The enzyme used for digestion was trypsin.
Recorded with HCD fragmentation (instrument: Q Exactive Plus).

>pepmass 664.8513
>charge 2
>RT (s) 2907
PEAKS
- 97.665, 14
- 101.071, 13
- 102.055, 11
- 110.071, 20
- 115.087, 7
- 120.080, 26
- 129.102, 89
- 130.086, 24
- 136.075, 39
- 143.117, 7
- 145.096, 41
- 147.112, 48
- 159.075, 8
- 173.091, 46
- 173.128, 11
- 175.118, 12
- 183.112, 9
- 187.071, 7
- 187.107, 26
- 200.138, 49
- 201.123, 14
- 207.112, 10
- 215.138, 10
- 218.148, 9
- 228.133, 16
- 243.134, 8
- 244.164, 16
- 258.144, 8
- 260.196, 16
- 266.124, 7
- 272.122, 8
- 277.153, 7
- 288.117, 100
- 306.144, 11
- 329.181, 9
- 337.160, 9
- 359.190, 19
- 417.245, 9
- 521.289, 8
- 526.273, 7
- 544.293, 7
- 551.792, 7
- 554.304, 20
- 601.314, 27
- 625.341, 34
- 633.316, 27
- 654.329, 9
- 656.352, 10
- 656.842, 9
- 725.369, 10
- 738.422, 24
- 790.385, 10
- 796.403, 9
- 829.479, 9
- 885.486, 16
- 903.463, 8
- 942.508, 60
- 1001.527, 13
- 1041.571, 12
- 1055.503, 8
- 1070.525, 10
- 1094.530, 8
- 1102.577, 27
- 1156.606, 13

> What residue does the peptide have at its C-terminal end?
Lysine (K).

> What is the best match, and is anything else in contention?
TADVGFIAHQAAK
Certainty: near certain

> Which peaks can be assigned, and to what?
Imm-Q = 101.071; Imm-H = 110.071; Imm-F = 120.080; y1-H2O = 129.102; y1-NH3 = 130.086; a2 = 145.096; y1 = 147.112; internal AD-CO = 159.075; b2 = 173.091; internal AD = 187.071; y2-H2O = 200.138; y2-NH3 = 201.123; y2 = 218.148; internal HQ = 266.124; internal DVG = 272.122; b3 = 288.117; internal AHQ = 337.160; y4 = 417.245; y10++ = 521.289; y5 = 554.304; y6 = 625.341; y7 = 738.422; y8 = 885.486; y9 = 942.508; y10 = 1041.571; b11-NH3 = 1094.530; y11 = 1156.606

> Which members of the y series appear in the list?
y1, y2, y4, y5, y6, y7, y8, y9, y10 and y11.

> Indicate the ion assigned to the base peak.
What appears at m/z 288.117 is b3, namely the first 3 residues (TAD), charge 1+.

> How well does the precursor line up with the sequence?
Theoretical m/z = 664.8515, thus error = -0.3 ppm.